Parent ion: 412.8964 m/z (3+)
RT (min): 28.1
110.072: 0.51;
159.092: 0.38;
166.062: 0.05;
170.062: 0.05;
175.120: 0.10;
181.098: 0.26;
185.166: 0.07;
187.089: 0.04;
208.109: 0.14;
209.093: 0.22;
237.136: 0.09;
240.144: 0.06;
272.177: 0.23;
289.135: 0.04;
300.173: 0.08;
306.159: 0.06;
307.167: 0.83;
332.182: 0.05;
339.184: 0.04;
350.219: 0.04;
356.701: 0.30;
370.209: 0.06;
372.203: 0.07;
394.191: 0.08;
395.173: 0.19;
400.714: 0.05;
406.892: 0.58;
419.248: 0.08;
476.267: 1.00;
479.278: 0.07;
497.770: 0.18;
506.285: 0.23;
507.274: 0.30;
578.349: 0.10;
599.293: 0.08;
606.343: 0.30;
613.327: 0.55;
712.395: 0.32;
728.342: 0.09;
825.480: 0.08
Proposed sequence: QPWIVHGLMR
Certainty: confident
Runners-up: none close
Theoretical neutral mass: 1235.6597 Da
Share of listed intensity explained: 88%
Taxon: Nitratidesulfovibrio vulgaris
Order taken from the database: none
Fragment matches:
110.072: 0.51 [imm H];
159.092: 0.38 [imm W];
166.062: 0.05 [unknown];
170.062: 0.05 [unknown];
175.120: 0.10 [y1];
181.098: 0.26 [unknown];
185.166: 0.07 [unknown];
187.089: 0.04 [unknown];
208.109: 0.14 [b2-18];
209.093: 0.22 [b2-17];
237.136: 0.09 [int VH];
240.144: 0.06 [unknown];
272.177: 0.23 [int WI-28];
289.135: 0.04 [y2-17];
300.173: 0.08 [int WI];
306.159: 0.06 [y2];
307.167: 0.83 [y5^2+];
332.182: 0.05 [unknown];
339.184: 0.04 [unknown];
350.219: 0.04 [int IVH];
356.701: 0.30 [y6^2+];
370.209: 0.06 [y9^3+];
372.203: 0.07 [b6-18^2+];
394.191: 0.08 [b3-18];
395.173: 0.19 [b3-17];
400.714: 0.05 [b7-18^2+];
406.892: 0.58 [precursor-18^3+];
419.248: 0.08 [y3];
476.267: 1.00 [y4];
479.278: 0.07 [unknown];
497.770: 0.18 [y8-17^2+];
506.285: 0.23 [y8^2+];
507.274: 0.30 [b4-18];
578.349: 0.10 [unknown];
599.293: 0.08 [unknown];
606.343: 0.30 [b5-18];
613.327: 0.55 [y5];
712.395: 0.32 [y6];
728.342: 0.09 [unknown];
825.480: 0.08 [y7]

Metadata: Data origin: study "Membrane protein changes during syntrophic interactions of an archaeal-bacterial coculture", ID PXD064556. Organisms in this study: Nitratidesulfovibrio vulgaris str. Hildenborough and Methanococcus maripaludis S2. Sample details: material: whole cells; medium: CCMA medium, anaerobic, 37 °C; time: stationary phase. The protein sample was treated with trypsin for digestion. Measured on Orbitrap Exploris 480 (HCD).